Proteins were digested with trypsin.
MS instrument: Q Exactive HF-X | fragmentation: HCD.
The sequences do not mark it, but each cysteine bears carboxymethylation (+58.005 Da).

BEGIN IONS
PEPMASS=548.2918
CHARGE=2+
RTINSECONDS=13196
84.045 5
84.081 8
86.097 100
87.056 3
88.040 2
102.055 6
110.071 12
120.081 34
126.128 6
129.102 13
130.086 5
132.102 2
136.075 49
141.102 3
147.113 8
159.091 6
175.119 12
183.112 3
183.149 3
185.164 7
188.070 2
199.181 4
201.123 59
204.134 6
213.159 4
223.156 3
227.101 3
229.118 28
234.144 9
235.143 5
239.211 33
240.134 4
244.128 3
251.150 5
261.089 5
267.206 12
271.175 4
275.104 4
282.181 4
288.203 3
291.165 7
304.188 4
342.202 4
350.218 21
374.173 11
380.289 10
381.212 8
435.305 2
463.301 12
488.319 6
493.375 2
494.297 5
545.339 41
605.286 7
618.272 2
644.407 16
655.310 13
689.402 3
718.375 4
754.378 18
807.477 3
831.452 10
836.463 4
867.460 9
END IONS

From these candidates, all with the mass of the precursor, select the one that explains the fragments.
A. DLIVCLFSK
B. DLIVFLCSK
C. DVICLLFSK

A - DLIVCLFSK. Ion matches (b and y): 9 for A, 7 for B and 4 for C.

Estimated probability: 0.99
Peak annotations: [(86.097, "Imm-L/I"), (201.123, "a2"), (120.081, "Imm-F"), (229.118, "b2"), (754.378, "y6"), (655.310, "y5"), (129.102, "y1-H2O"), (374.173, "IVC internal"), (867.460, "y7"), (234.144, "y2"), (381.212, "y3"), (84.081, "Imm-K-NH3"), (147.113, "y1"), (261.089, "VC internal"), (130.086, "y1-NH3"), (494.297, "y4"), (342.202, "b3"), (275.104, "CL internal"), (88.040, "a1")]
Further peaks fit a co-eluting peptide: VLHIPEFYVGSILR (3+), giving y1 175.119, b2 213.159, y2 288.203, b3 350.218, b4 463.301, y4 488.319, y5 545.339, y6 644.407, b6 689.402, b7 836.463